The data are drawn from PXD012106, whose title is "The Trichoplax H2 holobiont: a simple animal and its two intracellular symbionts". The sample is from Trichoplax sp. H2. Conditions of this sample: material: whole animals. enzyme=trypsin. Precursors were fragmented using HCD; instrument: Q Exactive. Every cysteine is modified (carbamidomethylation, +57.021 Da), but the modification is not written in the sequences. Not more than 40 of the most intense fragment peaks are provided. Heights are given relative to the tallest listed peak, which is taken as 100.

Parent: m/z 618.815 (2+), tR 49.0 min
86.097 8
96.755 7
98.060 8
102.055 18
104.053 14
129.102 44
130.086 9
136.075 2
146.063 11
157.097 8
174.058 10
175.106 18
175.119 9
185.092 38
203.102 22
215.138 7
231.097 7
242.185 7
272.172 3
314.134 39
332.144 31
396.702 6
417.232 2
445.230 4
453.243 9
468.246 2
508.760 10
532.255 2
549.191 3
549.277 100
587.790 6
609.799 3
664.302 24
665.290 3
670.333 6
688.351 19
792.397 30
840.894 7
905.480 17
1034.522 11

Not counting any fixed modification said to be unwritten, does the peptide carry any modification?
None to report.

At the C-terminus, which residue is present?
That is arginine (R).

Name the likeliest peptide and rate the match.
#1 TTEIKDPNYR (confidence 99%)

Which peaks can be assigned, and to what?
mz,ion
86.097,imm(L/I)
102.055,imm(E)
136.075,imm(Y)
175.106,a_2
175.119,y_1
185.092,b_2-H2O
203.102,b_2
231.097,internal TE
242.185,internal IK
314.134,b_3-H2O
332.144,b_3
396.702,y_6 2+
417.232,a_4
445.230,b_4
453.243,y_7 2+
508.760,y_8-H2O 2+
532.255,y_4-NH3
549.277,y_4
664.302,y_5
670.333,b_6-H2O
688.351,b_6
792.397,y_6
905.480,y_7
1034.522,y_8

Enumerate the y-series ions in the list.
y1, y4, y5, y6, y7 and y8.